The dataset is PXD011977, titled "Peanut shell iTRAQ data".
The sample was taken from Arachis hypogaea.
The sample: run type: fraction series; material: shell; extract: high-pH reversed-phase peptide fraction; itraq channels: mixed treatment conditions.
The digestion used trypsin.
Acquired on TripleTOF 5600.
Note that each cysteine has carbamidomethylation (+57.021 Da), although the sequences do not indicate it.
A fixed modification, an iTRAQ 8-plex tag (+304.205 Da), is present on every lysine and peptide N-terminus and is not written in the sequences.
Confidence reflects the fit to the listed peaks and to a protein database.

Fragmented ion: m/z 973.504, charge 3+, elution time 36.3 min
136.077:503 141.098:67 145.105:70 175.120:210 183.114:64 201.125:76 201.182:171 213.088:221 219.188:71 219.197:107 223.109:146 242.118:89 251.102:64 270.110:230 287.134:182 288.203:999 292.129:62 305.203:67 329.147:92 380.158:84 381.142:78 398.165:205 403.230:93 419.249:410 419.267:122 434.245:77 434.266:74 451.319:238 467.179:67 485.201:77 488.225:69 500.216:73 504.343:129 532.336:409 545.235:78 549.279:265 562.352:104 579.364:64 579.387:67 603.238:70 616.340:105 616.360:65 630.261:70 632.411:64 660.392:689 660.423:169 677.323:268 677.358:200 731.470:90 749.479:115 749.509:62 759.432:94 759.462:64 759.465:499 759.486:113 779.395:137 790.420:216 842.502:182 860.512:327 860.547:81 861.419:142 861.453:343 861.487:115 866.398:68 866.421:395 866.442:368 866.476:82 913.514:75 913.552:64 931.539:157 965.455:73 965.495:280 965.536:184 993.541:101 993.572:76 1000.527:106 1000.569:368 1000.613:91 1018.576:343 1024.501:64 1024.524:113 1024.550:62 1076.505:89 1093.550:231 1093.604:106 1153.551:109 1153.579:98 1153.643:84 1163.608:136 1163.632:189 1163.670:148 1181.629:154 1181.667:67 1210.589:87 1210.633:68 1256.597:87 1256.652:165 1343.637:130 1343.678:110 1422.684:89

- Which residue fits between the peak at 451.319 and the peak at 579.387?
  Delta = 128.068; match: glutamine (Q) (residue mass 128.059).

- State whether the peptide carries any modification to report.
  No, none.

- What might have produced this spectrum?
  1. EDQIAYEGPDFQDLDEGLQK (0.99)

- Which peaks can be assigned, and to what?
  Imm-Y at 136.077; y1 at 451.319; b2 at 549.279; y2-NH3 at 562.352; y2 at 579.387; y4-H2O at 731.470; y4 at 749.479; b4 at 790.420; y5-H2O at 860.512; b5 at 861.453; y5-NH3 at 861.487; y6 at 993.541; b6 at 1024.524; b7 at 1153.579; b8 at 1210.589; b10 at 1422.684

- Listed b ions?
  b2, b4, b5, b6, b7, b8 and b10.

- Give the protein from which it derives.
  Mitochondrial glycoprotein (Ahy_B07g087860, A0A444YD64), residues 241 to 260; the same sequence is also encoded elsewhere (other genes: 3).

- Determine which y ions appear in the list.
  y1, y2, y4 and y6.